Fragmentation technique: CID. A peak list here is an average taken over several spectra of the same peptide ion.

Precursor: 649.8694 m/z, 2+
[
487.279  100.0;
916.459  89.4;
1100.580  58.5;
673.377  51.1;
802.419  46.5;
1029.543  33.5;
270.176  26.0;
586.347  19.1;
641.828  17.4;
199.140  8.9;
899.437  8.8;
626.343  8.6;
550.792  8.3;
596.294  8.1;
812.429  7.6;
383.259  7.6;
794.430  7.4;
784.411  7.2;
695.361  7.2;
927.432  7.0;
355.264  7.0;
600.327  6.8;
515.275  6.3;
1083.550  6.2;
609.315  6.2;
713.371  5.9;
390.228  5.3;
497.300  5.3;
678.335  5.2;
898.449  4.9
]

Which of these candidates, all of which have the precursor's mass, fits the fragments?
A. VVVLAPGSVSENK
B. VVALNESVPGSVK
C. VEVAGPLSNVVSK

Which one? B, VVALNESVPGSVK.

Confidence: very strong, 99%
Assignments:
390.228,y(4)
487.279,y(5) +P
586.347,y(6) +V
673.377,y(7) +S
802.419,y(8) +E
916.459,y(9) +N
1029.543,y(10) +L
515.275,y(10)++
1100.580,y(11) +A
550.792,y(11)++
600.327,y(12)++ +V
199.140,b(2) +VV
270.176,b(3) +A
383.259,b(4) +L
497.300,b(5) +N
626.343,b(6) +E
713.371,b(7) +S
784.411,y(8)-H2O
898.449,y(9)-H2O
899.437,y(9)-NH3
1083.550,y(11)-NH3
609.315,b(6)-NH3
695.361,b(7)-H2O
794.430,b(8)-H2O
355.264,a(4)